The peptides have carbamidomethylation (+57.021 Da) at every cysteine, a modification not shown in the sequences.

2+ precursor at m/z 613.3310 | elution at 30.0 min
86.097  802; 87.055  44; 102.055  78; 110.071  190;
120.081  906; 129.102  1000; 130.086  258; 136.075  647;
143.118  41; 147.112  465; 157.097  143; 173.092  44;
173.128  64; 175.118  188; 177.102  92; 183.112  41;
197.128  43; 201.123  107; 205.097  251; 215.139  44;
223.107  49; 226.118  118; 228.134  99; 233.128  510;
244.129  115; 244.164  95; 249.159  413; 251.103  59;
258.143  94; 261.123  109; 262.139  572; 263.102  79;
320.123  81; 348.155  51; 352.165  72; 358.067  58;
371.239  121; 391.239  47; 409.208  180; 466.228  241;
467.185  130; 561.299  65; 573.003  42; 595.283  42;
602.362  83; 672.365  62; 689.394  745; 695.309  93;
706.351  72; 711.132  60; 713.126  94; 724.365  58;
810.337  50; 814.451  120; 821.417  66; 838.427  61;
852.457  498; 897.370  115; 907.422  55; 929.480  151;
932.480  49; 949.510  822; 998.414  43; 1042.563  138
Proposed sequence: YIPYSTTRPK [confident, 99%]
Modifications: none; Error: -2.3 ppm; Explained intensity: 55%; Cleavages seen: 6 of 9; Protein match: NADH dehydrogenase [ubiquinone] 1 alpha subcomplex subunit 12 (G4LYT5); Position in protein: 119-128; Neutral mass: 1224.647 Da; Residues whose order the peaks leave open: Y1-I2, T6-R8
Ion assignments: 147.112 y1, 244.164 y2, 602.362 y5, 689.394 y6, 852.457 y7, 949.510 y8, 129.102 y1-H2O, 130.086 y1-NH3, 672.365 y6-NH3, 932.480 y8-NH3, 249.159 a2, 223.107 int. YS-CO, 233.128 int. PY-CO, 251.103 int. YS, 261.123 int. PY, 348.155 int. PYS, 706.351 int. PYSTTR, 86.097 imm(L/I), 136.075 imm(Y)

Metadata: The sample under study is from Schistosoma mansoni. Recorded for this sample: material: male head; time: adult, 45 days after mouse infection; sex: male. Digest: trypsin.